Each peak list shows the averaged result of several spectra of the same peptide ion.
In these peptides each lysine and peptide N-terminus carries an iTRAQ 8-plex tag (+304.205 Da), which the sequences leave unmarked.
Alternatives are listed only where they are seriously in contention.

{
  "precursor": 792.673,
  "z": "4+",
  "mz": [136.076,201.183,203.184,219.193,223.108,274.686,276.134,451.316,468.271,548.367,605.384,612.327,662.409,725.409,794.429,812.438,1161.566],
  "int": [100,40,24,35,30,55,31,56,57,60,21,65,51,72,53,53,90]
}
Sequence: YSGISYADLFQLASATAIEEAGGPK - 90%
Modifications: only the fixed ones; Bond coverage: 9 of 24; Source protein: L-ascorbate peroxidase S, chloroplastic/mitochondrial (APXS, Q42592); Residues: 183-207; Organism: Arabidopsis thaliana
Labelled peaks:
| m/z | ion |
|---|---|
| 136.076 | immonium Y |
| 274.686 | y2^2 |
| 276.134 | internal FQ |
| 451.316 | y1 |
| 468.271 | b1 |
| 548.367 | y2 |
| 605.384 | y3 |
| 612.327 | b3 |
| 662.409 | y4 |
| 725.409 | b4 |
| 794.429 | b5-H2O |
| 812.438 | b5 |
| 1161.566 | b8 |

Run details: The sample was obtained from Arabidopsis thaliana. How were the ions fragmented? By HCD.